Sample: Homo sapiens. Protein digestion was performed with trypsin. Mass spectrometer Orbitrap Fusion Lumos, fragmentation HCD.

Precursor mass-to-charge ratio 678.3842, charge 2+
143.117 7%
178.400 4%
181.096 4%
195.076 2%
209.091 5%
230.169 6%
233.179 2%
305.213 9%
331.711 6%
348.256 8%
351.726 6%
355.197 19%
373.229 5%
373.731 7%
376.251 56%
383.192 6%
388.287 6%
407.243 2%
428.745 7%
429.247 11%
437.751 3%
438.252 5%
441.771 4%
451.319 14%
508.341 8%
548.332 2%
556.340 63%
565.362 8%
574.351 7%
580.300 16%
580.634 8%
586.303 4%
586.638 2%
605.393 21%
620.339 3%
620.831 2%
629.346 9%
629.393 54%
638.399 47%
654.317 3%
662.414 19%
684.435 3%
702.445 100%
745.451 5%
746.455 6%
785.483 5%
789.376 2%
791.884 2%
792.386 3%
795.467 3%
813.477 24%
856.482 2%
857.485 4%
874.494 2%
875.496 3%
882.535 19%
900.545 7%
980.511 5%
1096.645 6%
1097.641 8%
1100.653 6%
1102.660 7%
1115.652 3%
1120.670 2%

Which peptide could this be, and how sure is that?
[+304.2071]-APT[+79.9663]PPGK[+304.2071]
Match probability: 99%
Also possible: none

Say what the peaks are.
y1 451.319
y2 508.341
y3 605.393
y4 702.445
y4++ 351.726
y6 980.511
b1 376.251
b3 654.317
y4-H2O 684.435
y5-H3PO4 785.483
y6-H3PO4 882.535
y6-H3PO4++ 441.771
b3-H3PO4 556.340
a1 348.256
prec-H3PO4++ 629.393
tag ion 305.213

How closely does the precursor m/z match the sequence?
The m/z calculates to 678.3826, so the error is +2.3 ppm.

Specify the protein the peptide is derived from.
Doublesex- and mab-3-related transcription factor C2 (DMRTC2, Q8IXT2), residues 143 to 149 (not unique: other genes encoding it, 2).

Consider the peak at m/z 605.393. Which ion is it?
Identity of m/z 605.393: y3 - the last 3 residues (PGK), charge 1+.

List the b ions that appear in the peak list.
b1 and b3.